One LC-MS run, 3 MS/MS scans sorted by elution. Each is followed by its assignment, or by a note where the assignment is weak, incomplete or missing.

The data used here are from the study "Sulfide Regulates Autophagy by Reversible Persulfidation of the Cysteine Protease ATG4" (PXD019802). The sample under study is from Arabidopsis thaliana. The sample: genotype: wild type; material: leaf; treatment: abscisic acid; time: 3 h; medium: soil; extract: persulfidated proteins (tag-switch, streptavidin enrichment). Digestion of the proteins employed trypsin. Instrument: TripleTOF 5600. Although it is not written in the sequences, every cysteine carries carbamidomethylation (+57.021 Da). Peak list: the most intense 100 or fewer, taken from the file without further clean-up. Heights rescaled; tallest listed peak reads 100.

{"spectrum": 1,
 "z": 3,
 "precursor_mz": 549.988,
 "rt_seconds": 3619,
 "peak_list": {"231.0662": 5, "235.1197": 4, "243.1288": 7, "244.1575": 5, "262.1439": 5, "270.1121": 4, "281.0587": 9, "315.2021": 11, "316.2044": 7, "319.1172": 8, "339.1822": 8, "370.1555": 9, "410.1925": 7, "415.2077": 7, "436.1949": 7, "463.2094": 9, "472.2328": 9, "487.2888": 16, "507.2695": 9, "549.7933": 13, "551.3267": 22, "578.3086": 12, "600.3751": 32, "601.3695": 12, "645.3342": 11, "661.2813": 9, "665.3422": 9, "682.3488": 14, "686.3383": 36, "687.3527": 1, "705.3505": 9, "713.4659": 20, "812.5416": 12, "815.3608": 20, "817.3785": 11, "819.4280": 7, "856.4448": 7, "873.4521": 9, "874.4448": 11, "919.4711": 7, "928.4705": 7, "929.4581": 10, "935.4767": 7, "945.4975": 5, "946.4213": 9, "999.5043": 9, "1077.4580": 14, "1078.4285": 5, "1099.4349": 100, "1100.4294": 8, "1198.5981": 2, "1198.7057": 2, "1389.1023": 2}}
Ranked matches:
- EVYVLAM(+15.99)ILNVVLR (about even, 60%)
Precursor neutral mass: 1646.942 Da
Peak assignments: 600.3751 [y5], 713.4659 [y6], 487.2888 [y8^2+], 935.4767 [b8]

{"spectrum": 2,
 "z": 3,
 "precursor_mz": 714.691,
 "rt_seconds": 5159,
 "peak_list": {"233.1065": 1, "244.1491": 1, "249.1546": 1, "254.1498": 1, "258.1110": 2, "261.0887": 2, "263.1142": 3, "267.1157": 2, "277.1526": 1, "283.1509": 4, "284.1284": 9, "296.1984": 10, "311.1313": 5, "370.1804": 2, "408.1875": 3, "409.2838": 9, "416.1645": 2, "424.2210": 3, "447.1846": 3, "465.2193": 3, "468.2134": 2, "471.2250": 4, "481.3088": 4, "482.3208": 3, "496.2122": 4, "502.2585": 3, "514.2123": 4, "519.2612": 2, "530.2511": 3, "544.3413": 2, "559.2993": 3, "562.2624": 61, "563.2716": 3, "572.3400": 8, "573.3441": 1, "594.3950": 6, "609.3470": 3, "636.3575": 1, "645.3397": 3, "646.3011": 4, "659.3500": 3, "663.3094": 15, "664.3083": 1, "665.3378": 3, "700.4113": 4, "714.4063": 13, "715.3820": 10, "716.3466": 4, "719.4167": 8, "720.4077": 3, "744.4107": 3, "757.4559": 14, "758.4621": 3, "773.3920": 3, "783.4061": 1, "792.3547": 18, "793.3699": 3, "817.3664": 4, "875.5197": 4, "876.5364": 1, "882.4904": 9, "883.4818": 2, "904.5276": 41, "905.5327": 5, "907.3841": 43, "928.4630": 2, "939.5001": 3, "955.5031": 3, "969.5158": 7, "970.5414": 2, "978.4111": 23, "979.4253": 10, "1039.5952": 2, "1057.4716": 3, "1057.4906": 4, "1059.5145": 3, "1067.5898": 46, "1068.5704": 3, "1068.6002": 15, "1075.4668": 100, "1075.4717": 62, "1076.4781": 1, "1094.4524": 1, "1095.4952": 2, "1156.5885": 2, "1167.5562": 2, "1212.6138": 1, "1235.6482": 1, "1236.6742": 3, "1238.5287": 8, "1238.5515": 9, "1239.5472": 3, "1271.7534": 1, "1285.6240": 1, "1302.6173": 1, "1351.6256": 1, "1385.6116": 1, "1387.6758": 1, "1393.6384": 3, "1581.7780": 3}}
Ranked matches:
- GKPVVLYFYPADETPGCTK (almost certain, 99%)
Formula: C99H148N22O29S | Precursor neutral mass: 2141.051 Da
Peak assignments: 1075.4717 [y10], 562.2624 [y5], 1067.5898 [b9], 907.3841 [y8], 904.5276 [b8], 978.4111 [y9], 792.3547 [y7], 1068.6002 [b9 isotope], 663.3094 [y6], 757.4559 [b7], 1238.5287 [y11], 572.3400 [int PVVLY], 594.3950 [b6], 905.5327 [b8 isotope], 481.3088 [b5], 514.2123 [int PADET], 465.2193 [y4], 1057.4716 [y10-H2O], 408.1875 [y3], 424.2210 [int LYF], 609.3470 [b11-H2O^2+], 447.1846 [int YPAD], 758.4621 [b7 isotope], 1039.5952 [a9], 277.1526 [int LY], 664.3083 [y6 isotope], 876.5364 [a8], 573.3441 [int PVVLY isotope], 1076.4781 [y10 isotope], 233.1065 [y4^2+], 1385.6116 [y12]

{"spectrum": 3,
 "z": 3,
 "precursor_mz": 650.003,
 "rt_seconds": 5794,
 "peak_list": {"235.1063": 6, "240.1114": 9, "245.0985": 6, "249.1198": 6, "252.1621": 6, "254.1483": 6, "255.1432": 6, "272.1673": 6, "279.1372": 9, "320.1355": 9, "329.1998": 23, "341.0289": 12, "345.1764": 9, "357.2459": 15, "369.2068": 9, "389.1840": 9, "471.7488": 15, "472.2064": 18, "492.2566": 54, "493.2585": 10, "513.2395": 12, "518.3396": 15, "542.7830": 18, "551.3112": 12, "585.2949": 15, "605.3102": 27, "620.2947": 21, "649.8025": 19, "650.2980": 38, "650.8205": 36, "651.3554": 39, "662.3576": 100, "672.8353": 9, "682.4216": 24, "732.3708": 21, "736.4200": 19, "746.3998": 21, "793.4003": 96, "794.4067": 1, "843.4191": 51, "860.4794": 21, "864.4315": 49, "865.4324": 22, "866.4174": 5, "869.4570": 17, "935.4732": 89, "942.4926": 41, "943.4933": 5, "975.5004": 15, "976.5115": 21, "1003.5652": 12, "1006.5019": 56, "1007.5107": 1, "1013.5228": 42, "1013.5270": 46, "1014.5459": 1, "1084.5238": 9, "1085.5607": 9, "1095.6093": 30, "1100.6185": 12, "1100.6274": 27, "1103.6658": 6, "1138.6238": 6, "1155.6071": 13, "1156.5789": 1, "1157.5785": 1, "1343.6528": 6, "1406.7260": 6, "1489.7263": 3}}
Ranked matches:
- LTGITGGDQVAAAMGIYGPR (highly likely, 90%)
Formula: C84H138N24O27S | Organism: Arabidopsis thaliana | Precursor neutral mass: 1946.987 Da
Peak assignments: 662.3576 [y6], 793.4003 [y7], 935.4732 [y9], 1006.5019 [y10], 492.2566 [y4], 843.4191 [b9], 864.4315 [y8], 1013.5270 [b11], 942.4926 [b10], 865.4324 [y8 isotope], 1155.6071 [b13], 493.2585 [y4 isotope], 254.1483 [b3-H2O], 255.1432 [y2-NH3], 272.1673 [y2], 1343.6528 [b15], 943.4933 [b10 isotope], 794.4067 [y7 isotope], 1007.5107 [y10 isotope]